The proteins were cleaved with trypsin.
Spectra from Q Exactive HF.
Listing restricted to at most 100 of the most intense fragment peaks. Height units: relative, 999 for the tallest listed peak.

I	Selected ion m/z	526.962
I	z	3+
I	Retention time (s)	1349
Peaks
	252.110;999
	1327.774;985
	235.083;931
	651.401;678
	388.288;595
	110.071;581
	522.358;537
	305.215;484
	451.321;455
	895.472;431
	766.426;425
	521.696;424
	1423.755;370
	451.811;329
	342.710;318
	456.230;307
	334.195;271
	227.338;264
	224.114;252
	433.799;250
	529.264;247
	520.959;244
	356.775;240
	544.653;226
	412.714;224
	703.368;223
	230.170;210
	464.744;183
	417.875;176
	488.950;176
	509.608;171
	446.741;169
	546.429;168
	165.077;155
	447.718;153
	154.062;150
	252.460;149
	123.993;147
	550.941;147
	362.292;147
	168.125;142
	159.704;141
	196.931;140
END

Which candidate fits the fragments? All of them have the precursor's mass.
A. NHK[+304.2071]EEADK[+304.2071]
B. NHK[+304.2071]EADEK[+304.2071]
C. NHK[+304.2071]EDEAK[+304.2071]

Chosen: C (NHK[+304.2071]EDEAK[+304.2071]).

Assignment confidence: 99%
Ion assignments:
110.071: imm H
224.114: a2
235.083: b2-NH3
252.110: b2
305.215: cleaved tag
334.195: b3-NH3²⁺
342.710: b3²⁺
451.321: y1
456.230: b5-NH3²⁺
464.744: b5²⁺
488.950: y7³⁺
520.959: precursor-H2O³⁺
522.358: y2
529.264: b6²⁺
651.401: y3
766.426: y4
895.472: y5
1327.774: y6